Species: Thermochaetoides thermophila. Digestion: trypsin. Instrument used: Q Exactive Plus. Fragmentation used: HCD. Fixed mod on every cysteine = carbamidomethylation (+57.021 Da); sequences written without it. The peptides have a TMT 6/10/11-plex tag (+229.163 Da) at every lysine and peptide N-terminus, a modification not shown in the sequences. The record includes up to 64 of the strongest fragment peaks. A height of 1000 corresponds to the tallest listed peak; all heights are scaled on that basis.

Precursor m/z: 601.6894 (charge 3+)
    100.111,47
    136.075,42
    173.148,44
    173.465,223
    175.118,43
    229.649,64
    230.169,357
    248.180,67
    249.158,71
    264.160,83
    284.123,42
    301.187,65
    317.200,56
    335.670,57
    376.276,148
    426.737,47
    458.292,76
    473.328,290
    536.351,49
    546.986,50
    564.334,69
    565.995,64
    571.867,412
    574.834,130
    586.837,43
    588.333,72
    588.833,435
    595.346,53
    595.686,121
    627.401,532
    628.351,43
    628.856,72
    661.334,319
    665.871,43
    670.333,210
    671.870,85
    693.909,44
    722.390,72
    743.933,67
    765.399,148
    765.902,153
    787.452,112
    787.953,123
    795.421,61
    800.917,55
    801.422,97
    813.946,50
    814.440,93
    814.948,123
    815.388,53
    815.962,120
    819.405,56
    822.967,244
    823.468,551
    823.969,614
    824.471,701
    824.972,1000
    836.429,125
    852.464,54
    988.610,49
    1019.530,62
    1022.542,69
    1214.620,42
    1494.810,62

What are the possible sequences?
STQDASKPGPK 0.99

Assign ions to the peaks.
627.401 (y4), 588.833 (b7²⁺), 571.867 (y7²⁺), 230.169 (cleaved tag), 661.334 (b4), 473.328 (y2), 376.276 (y1), 595.686 (precursor-H2O³⁺), 743.933 (y10²⁺), 819.405 (b6), 317.200 (b1), 536.351 (y6²⁺), 628.351 (b8-H2O²⁺), 665.871 (b9²⁺)

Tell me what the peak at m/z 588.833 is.
m/z 588.833 = b7²⁺; the first 7 residues (STQDASK), charge 2+.

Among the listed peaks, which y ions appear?
y1, y2, y4, y6, y7 and y10.

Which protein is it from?
Putative U4/U6 small nuclear ribonucleoprotein (CTHT_0002950, G0RZH2, Chaetomium thermophilum), residues 79 to 89.

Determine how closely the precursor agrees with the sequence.
Against the calculated m/z of 601.6908, the error is -2.4 ppm.